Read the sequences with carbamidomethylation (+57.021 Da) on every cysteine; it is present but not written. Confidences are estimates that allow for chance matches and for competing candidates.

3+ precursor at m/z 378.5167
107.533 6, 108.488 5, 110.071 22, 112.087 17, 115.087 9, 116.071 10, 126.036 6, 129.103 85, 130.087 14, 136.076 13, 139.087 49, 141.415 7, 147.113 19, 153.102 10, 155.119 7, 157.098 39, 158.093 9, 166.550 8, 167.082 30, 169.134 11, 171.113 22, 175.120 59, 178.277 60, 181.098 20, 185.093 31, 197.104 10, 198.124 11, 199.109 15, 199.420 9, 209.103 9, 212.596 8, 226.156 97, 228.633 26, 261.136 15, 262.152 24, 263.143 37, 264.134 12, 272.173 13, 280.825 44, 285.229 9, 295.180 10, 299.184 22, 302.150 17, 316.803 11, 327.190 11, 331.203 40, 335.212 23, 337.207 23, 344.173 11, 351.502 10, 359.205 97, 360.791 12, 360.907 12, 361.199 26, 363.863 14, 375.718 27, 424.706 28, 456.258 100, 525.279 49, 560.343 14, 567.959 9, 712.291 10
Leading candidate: SPTPKS(+79.97)PPSR (almost certain)
Formula: C45H77N14O18P
Observed mass: 1132.528 Da
Order not fixed by the main ion series: S1-P2, P4-S6
Interpreted peaks:
- y1, 175.120
- y2, 262.152
- y3, 359.205
- y4, 456.258
- y4^2, 228.633
- y7^2, 424.706
- b2, 185.093
- y1-17, 158.093
- y5-98, 525.279
- y5-98^2, 263.143
- y6-98^2, 327.190
- y7-98^2, 375.718
- b2-18, 167.082
- a2, 157.098
- imm(R-17), 112.087

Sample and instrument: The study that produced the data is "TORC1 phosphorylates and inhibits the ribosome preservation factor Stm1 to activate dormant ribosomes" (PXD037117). Species in the dataset: Saccharomyces cerevisiae and Homo sapiens. Sample details: extract: phosphopeptides (Fe(III)-IMAC enrichment). Instrument = Orbitrap Fusion Lumos.